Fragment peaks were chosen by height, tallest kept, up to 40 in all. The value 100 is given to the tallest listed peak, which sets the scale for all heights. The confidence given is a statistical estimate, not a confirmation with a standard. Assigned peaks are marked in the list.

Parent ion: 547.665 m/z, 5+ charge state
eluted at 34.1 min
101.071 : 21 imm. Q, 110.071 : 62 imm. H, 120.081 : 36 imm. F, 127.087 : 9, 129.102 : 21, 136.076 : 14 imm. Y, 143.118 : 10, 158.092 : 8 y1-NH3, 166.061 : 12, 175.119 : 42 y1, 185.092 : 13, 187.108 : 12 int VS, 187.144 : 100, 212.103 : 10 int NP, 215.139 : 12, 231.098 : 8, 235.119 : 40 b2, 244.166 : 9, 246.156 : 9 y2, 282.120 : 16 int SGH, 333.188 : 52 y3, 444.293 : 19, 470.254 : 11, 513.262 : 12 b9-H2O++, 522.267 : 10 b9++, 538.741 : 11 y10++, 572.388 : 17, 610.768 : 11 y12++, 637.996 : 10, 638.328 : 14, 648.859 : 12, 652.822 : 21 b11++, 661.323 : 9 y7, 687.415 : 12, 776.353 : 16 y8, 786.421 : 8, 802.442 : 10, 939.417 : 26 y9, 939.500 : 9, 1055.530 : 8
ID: PHLEQLSHTFNPLSGHYDDGGVSAR - 90%
Modified residues: none; Molecular formula: C119H176N36O39; Backbone bonds with an ion: 11 of 24; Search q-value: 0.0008; Protein's organism: Scylla paramamosain; Observed mass: 2733.289 Da; Specificity: one end was not made by the enzyme

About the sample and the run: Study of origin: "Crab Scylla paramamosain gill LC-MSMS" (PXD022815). The sample material stems from Scylla paramamosain. Enzyme: trypsin. Acquired on Orbitrap Fusion Lumos with HCD.